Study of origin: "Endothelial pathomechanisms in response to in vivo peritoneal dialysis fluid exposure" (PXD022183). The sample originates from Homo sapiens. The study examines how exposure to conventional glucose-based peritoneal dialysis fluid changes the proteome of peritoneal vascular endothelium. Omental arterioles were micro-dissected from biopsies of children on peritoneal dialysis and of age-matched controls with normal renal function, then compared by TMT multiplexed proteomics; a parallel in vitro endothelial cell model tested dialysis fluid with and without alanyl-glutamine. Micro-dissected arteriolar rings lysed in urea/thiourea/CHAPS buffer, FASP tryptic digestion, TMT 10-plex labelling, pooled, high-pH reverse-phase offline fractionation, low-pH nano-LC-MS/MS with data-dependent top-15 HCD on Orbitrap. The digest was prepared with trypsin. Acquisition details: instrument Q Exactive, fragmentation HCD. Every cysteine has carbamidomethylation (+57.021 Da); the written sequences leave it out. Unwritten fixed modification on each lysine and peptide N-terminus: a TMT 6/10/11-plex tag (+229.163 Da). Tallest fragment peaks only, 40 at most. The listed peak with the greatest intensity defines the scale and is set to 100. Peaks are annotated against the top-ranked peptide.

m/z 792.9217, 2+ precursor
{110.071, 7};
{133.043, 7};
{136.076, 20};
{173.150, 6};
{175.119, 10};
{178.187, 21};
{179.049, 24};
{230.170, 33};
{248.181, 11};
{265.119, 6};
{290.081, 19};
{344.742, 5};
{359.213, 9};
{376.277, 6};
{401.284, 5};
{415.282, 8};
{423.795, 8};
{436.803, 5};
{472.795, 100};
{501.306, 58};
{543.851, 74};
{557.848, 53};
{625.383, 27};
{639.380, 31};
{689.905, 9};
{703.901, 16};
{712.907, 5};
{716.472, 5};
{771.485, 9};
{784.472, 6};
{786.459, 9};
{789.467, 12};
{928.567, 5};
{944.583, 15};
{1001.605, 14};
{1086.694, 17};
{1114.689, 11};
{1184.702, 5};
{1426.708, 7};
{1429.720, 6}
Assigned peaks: 179.049: y1 +C, 359.213: b1 +E, 716.472: b2 +K, 944.583: b4 +LD, 472.795: b4(2+), 1001.605: b5 +G, 501.306: b5(2+), 1114.689: b6 +L, 557.848: b6(2+), 639.380: b7(2+) +Y, 703.901: b8(2+) +E, 290.081: y2-18, 1086.694: a6, 133.043: imm(C(cam)), 136.076: imm(Y), 230.170: tag ion
Possible identities:
#1 EKLDGLYEC, high
PTMs: only the fixed ones
Molecular formula: C64[13C]8H115N13[15N]2O22S
Monoisotopic mass: 1583.8271 Da
Matched intensity: 61%
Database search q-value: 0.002
Order not fixed by the main ion series: L3-D4